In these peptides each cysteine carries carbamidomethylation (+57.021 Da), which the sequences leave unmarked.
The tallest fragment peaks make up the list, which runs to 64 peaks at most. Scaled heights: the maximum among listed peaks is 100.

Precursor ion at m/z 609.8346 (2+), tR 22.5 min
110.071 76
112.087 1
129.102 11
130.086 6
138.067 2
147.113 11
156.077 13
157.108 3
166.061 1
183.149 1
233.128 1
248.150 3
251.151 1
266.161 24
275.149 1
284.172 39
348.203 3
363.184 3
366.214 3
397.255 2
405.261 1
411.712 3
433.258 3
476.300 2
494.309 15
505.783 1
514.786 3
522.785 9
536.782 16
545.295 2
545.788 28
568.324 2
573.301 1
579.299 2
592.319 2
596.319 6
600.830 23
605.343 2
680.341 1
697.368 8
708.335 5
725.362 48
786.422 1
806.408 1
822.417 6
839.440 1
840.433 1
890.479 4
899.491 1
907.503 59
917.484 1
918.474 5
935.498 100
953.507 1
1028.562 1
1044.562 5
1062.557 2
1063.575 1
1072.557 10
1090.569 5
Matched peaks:
- 147.113: y1 +K
- 284.172: y2 +H
- 397.255: y3 +L
- 494.309: y4 +P
- 899.491: y7 +IYE
- 1062.557: y8 +Y
- 433.258: b3 +RYI
- 596.319: b4 +Y
- 725.362: b5 +E
- 363.184: b5++
- 822.417: b6 +P
- 411.712: b6++
- 935.498: b7 +L
- 1072.557: b8 +H
- 536.782: b8++
- 129.102: y1-H2O
- 130.086: y1-NH3
- 266.161: y2-H2O
- 476.300: y4-H2O
- 605.343: y5-H2O
- 708.335: b5-NH3
- 917.484: b7-H2O
- 918.474: b7-NH3
- 405.261: a3
- 568.324: a4
- 697.368: a5
- 907.503: a7
- 1044.562: a8
- 600.830: parent-H2O++
- 251.151: int(LH)
- 348.203: int(PLH)
- 110.071: H immonium
- 112.087: R-NH3 immonium
Top candidate: RYIYEPLHK [99%]
Chemical formula: C58H87N15O14
Error: -0.9 ppm

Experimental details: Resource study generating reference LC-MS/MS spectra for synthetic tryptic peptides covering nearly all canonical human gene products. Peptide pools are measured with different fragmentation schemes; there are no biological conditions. Recorded for this sample: run type: standard. Note that fragmentation was by HCD. Material: synthetic peptides.